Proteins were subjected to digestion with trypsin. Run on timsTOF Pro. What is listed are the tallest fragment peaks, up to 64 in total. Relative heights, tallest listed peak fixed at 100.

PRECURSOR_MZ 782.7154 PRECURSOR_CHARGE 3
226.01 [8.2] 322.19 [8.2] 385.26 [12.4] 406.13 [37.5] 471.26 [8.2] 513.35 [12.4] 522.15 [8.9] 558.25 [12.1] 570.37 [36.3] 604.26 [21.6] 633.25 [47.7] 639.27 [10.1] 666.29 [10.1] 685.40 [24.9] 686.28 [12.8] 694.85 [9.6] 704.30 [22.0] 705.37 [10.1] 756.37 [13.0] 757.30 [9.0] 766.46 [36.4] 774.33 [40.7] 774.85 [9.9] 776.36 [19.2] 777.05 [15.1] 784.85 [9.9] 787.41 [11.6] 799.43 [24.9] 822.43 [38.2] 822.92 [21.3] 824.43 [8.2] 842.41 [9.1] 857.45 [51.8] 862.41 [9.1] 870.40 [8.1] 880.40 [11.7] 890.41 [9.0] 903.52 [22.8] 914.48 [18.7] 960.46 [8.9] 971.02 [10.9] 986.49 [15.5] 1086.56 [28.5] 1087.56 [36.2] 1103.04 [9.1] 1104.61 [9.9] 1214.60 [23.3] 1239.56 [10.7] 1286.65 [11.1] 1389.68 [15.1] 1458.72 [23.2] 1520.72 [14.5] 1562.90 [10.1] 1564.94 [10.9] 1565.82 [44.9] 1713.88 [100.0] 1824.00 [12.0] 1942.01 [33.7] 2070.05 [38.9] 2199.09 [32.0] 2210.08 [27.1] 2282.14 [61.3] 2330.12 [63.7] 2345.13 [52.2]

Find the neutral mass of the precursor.
With 1.00728 as the proton mass, (m/z − 1.00728) × 3 = 2345.124 Da.

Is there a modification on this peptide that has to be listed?
Yes, as follows: oxidation on M1.

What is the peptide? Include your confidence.
M[+15.9949]EENLAALATAETWDNGKPIR, secure

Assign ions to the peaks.
385.26 = y(3) | 513.35 = y(4) | 570.37 = y(5) | 799.43 = y(7) | 1086.56 = y(9) | 1286.65 = y(11) | 1458.72 = y(13) | 1713.88 = y(16) | 857.45 = y(16)++ | 971.02 = y(18)++ | 2070.05 = y(19) | 2199.09 = y(20) | 406.13 = b(3) | 633.25 = b(5) | 704.30 = b(6) | 686.28 = b(6)-H2O | 870.40 = b(8)-H2O | 777.05 = precursor-NH3+++ | 1087.56 = y(9) iso1